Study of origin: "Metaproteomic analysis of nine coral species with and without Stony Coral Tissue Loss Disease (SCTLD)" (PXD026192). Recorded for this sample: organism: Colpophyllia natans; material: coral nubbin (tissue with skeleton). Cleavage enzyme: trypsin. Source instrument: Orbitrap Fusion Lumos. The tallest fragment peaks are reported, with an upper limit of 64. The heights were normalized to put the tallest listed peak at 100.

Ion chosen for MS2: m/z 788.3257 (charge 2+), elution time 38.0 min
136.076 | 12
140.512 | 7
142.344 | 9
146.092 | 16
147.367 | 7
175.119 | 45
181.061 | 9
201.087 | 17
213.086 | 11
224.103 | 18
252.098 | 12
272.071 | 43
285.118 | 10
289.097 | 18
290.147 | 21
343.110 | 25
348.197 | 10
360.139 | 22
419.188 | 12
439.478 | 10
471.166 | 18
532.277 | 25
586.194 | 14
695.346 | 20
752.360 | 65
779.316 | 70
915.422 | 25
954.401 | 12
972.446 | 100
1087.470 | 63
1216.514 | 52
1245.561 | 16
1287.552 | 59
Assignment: QC[Carbamidomethyl]AEDGYGYLEDR - 0.99
Molecular formula: C65H94N18O26S
Mass error: +3.9 ppm
Matched intensity: 81%
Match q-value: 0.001
Precursor neutral mass: 1574.637 Da
Order taken from the database: Q1-C2, G8-Y9
Assigned peaks:
136.076 | 12 [imm(Y)]
140.512 | 7 [none]
142.344 | 9 [none]
146.092 | 16 [none]
147.367 | 7 [none]
175.119 | 45 [y_1]
181.061 | 9 [none]
201.087 | 17 [internal AE]
213.086 | 11 [none]
224.103 | 18 [none]
252.098 | 12 [none]
272.071 | 43 [b_2-NH3]
285.118 | 10 [none]
289.097 | 18 [b_2]
290.147 | 21 [y_2]
343.110 | 25 [b_3-NH3]
348.197 | 10 [none]
360.139 | 22 [b_3]
419.188 | 12 [y_3]
439.478 | 10 [none]
471.166 | 18 [b_4-H2O]
532.277 | 25 [y_4]
586.194 | 14 [b_5-H2O]
695.346 | 20 [none]
752.360 | 65 [y_6]
779.316 | 70 [prec-H2O++]
915.422 | 25 [y_7]
954.401 | 12 [none]
972.446 | 100 [y_8]
1087.470 | 63 [y_9]
1216.514 | 52 [y_10]
1245.561 | 16 [none]
1287.552 | 59 [y_11]